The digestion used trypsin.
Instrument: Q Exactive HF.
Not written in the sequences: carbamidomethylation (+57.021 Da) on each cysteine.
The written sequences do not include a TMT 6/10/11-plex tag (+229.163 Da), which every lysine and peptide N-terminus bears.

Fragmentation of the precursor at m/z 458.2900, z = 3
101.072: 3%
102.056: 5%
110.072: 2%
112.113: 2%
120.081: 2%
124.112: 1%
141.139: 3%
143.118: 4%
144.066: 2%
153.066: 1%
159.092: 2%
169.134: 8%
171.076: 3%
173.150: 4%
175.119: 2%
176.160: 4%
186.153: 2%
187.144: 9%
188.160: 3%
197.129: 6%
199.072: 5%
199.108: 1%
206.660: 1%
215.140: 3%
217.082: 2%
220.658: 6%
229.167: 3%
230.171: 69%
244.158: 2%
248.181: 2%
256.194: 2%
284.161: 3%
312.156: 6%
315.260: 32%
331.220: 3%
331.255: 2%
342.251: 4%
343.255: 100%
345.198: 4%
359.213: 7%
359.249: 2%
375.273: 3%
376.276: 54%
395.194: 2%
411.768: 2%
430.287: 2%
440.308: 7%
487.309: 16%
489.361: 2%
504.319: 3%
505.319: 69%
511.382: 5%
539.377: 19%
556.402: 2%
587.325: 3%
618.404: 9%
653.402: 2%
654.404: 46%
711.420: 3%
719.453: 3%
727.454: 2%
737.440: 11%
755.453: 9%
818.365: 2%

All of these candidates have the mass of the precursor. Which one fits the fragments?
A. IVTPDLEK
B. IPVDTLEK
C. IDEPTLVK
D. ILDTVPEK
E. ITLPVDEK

B

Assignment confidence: very high
Fragment annotation:
  102.056 imm E
  169.134 int. PV-CO
  187.144 int. TL-CO
  197.129 int. PV
  199.072 int. DT-H2O
  215.140 int. TL
  217.082 int. DT
  230.171 intact tag
  244.158 y2-H2O(2+)
  312.156 int. PVD
  315.260 a1
  343.255 b1
  359.249 y1-NH3
  376.276 y1
  440.308 b2
  487.309 y2-H2O
  505.319 y2
  511.382 a3
  539.377 b3
  618.404 y3
  654.404 b4
  719.453 y4
  727.454 a5
  737.440 b5-H2O
  755.453 b5